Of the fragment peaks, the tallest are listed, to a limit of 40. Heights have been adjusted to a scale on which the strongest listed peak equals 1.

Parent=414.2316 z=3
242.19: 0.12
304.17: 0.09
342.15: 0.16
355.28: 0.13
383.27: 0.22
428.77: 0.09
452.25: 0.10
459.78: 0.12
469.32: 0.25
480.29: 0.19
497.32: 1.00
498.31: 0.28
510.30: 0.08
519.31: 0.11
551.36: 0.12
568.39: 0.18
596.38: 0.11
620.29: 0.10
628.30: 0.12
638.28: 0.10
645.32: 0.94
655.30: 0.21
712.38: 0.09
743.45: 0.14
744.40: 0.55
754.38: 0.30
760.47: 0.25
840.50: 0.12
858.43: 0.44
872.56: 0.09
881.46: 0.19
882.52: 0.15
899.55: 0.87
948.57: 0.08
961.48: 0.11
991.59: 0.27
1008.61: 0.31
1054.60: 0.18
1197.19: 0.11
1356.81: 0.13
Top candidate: RILNVFRHW (very likely)
Elemental formula: C59H89N19O11
Calculated monoisotopic mass: 1239.6989 Da
Mass error: -20.9 ppm
Explained intensity: 63%
Cleavages seen: 5 of 8
From protein: Son of sevenless homolog 2 (SOS2, Q07890)
Protein positions: 686-694
Protein's organism: Homo sapiens
Neutral mass: 1239.673 Da
Order not fixed by the main ion series: R1-L3, H8-W9
Peak labels: 242.19 a2, 304.17 internal FR, 342.15 y2, 355.28 a3, 383.27 b3, 469.32 a4, 480.29 b4-NH3, 497.32 b4, 510.30 b8-NH3++, 568.39 a5, 596.38 b5, 628.30 y4-NH3, 645.32 y4, 743.45 b6, 744.40 y5, 858.43 y6, 882.52 b7-NH3, 899.55 b7

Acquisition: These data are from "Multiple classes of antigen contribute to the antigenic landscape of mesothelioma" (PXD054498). The specimen is from Homo sapiens. Recorded for this sample: material: pleural effusion cells; clinical group: epithelioid malignant pleural mesothelioma; extract: HLA class I peptides (W6/32 immunoprecipitation). These peptides were analyzed without prior protease digestion. The instrument in this experiment was Bruker Daltonics timsTOF series.